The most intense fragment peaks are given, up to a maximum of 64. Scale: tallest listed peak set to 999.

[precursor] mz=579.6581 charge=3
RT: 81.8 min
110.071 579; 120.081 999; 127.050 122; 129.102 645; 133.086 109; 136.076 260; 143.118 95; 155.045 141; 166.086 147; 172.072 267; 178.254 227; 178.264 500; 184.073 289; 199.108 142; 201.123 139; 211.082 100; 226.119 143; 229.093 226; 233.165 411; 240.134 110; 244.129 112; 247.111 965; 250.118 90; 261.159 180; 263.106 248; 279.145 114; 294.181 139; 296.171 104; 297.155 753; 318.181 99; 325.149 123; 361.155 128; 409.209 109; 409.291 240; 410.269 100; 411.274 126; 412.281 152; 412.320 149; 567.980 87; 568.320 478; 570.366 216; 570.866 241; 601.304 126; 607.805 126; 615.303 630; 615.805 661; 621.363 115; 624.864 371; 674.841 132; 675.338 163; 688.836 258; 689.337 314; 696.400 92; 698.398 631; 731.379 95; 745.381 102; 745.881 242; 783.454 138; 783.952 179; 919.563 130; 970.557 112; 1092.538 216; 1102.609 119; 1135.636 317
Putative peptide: GNGLFLSEGLKLVDKF
How sure: very strong
Alternative assignments: none found
Mods: none
Mass error: +0.9 ppm
Bond coverage: 10 of 15
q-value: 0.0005
Protein match: Alpha-1-antitrypsin (SERPINA1, P01009)
Order taken from the database: G1-N2, S7-E8, G9-K11, L12-V13
Peaks accounted for: 120.081: Imm-F, 698.398: y12^2, 568.320: y10^2, 624.864: y11^2, 1135.636: y10, 172.072: b2, 229.093: b3, 783.952: y14^2+i, 166.086: y1, 155.045: b2-NH3, 294.181: y2, 783.454: y14^2, 919.563: y8, 325.149: b4-NH3, 621.363: y5, 409.209: y3, 211.082: b3-H2O, 318.181: GLF internal

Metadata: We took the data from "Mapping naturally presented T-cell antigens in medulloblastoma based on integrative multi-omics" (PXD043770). This sample is of Homo sapiens origin. Keep in mind that nobody digested this sample with a protease before measuring it. The fragmentation method was HCD, and the measurements were made on Orbitrap Fusion Lumos.